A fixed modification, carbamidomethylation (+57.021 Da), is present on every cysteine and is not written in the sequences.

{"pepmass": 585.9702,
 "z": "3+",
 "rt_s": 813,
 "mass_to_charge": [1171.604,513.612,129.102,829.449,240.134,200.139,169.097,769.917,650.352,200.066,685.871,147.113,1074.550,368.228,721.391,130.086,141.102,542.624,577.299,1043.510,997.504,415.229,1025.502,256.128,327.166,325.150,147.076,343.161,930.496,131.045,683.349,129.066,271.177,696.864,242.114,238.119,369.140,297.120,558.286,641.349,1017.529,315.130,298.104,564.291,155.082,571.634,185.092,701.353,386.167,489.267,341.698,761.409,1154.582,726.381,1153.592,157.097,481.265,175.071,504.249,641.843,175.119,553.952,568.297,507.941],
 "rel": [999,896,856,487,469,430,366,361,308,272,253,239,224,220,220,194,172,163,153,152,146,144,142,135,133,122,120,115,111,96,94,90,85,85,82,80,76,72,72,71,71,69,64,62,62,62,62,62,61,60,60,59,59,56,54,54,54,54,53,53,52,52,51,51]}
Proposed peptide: (carb)-SSPAAKPGSTPSRPSSAK (99%)
Modifications: carbamylation on the N-terminus
Molecular formula: C72H122N24O27
Mass error: -1.3 ppm
Backbone bonds with an ion: 12 of 17
Taxon: Homo sapiens
Neutral mass: 1754.889 Da
Fragment ions:
  147.113 y(1)
  489.267 y(5)
  829.449 y(8)
  415.229 y(8)^2
  930.496 y(9)
  1017.529 y(10)
  1074.550 y(11)
  1171.604 y(12)
  650.352 y(13)^2
  685.871 y(14)^2
  721.391 y(15)^2
  481.265 y(15)^3
  769.917 y(16)^2
  513.612 y(16)^3
  542.624 y(17)^3
  131.045 b(1)
  315.130 b(3)
  386.167 b(4)
  129.102 y(1)-H2O
  130.086 y(1)-NH3
  200.139 y(2)-H2O
  1153.592 y(12)-H2O
  1154.582 y(12)-NH3
  577.299 y(12)-H2O^2
  641.349 y(13)-H2O^2
  641.843 y(13)-NH3^2
  761.409 y(16)-NH3^2
  200.066 b(2)-H2O
  297.120 b(3)-H2O
  141.102 PA-CO internal
  147.076 SS-CO internal
  155.082 PG internal
  157.097 SP-CO internal
  169.097 PA internal
  175.071 SS internal
  185.092 SP internal
  238.119 SPA-H2O internal
  240.134 PAA internal
  242.114 PGS internal
  256.128 SPA internal
  271.177 AAK internal
  327.166 SPAA internal
  343.161 PGST internal
  368.228 PAAK internal

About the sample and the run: Sample: Homo sapiens. Sample conditions: clinical group: histologically normal; time: fetal; material: testis; extract: basic reversed-phase peptide fractionation; method: basic reversed-phase fractionation, LTQ Orbitrap Elite; fraction: 04. Protease used: trypsin. Precursors were fragmented using HCD.